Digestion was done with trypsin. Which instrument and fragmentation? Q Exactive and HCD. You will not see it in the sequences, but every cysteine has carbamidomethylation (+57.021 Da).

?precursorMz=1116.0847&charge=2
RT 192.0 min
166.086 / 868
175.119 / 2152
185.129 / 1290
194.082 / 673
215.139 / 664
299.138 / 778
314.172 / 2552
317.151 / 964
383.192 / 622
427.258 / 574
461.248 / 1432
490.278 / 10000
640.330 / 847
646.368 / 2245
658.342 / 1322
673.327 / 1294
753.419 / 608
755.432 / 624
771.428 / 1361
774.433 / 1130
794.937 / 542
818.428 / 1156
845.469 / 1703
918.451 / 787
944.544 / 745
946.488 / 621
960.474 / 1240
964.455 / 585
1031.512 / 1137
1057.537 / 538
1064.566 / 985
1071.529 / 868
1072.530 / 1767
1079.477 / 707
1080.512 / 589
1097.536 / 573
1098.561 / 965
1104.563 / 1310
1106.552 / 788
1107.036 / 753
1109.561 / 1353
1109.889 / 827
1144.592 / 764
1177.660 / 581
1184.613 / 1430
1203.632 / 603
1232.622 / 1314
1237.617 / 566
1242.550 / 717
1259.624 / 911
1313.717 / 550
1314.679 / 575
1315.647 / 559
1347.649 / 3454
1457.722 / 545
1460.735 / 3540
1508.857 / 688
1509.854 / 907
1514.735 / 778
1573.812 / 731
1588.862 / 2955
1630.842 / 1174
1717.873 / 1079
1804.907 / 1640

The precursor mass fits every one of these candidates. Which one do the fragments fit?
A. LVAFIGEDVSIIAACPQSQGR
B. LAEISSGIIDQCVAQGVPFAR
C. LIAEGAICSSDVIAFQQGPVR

Answer: B

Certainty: confident, 99%
Interpreted peaks: 175.12 is y1, 185.13 is b2, 314.17 is b3, 427.26 is b4, 490.28 is y4, 640.33 is b7-H2O, 646.37 is y6, 658.34 is b7, 753.42 is b8-H2O, 771.43 is b8, 774.43 is y7, 845.47 is y8, 1104.56 is y10, 1232.62 is y11, 1347.65 is y12, 1457.72 is b14, 1460.74 is y13, 1573.81 is y14, 1630.84 is y15, 1717.87 is y16, 1804.91 is y17